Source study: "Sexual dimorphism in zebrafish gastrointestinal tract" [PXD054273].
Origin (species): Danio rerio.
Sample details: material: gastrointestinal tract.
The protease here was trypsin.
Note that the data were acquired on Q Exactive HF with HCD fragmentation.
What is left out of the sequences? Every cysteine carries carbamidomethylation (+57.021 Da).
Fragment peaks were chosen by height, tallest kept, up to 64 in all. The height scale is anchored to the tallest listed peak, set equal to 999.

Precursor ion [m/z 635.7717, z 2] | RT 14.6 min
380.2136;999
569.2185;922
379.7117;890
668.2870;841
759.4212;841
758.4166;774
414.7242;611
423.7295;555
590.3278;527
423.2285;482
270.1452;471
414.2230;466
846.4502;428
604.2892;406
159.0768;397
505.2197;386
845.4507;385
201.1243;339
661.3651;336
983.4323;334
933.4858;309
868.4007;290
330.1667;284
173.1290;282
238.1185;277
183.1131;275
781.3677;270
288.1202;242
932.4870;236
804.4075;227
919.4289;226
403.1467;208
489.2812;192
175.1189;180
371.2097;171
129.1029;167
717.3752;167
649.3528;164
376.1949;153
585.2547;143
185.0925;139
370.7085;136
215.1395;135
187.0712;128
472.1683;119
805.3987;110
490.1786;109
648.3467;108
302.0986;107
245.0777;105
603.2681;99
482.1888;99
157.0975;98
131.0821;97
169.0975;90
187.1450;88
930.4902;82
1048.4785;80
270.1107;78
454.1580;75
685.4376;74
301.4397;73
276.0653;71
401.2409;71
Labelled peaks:
175.1189 → y1
482.1888 → y3
569.2185 → y4
668.2870 → y5
781.3677 → y6
868.4007 → y7
983.4323 → y8
585.2547 → y10 2+
159.0768 → b2
288.1202 → b3
403.1467 → b4
490.1786 → b5
603.2681 → b6
505.2197 → y4-CH4SO
604.2892 → y5-CH4SO
717.3752 → y6-CH4SO
804.4075 → y7-CH4SO
919.4289 → y8-CH4SO
1048.4785 → y9-CH4SO
270.1107 → b3-H2O
472.1683 → b5-H2O
131.0821 → a2
302.0986 → int(GED)
Peptide: TGEDSLVSCM[Oxidation]R - 99%
Modifications: oxidation on M10
Theoretical neutral mass: 1269.5329 Da
Precursor mass error: -3.2 ppm
Explained intensity: 33%
Bond coverage: 9 of 10
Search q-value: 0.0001
Species: Danio rerio
Neutral mass: 1269.529 Da
Residues the ladder does not order: C9-M10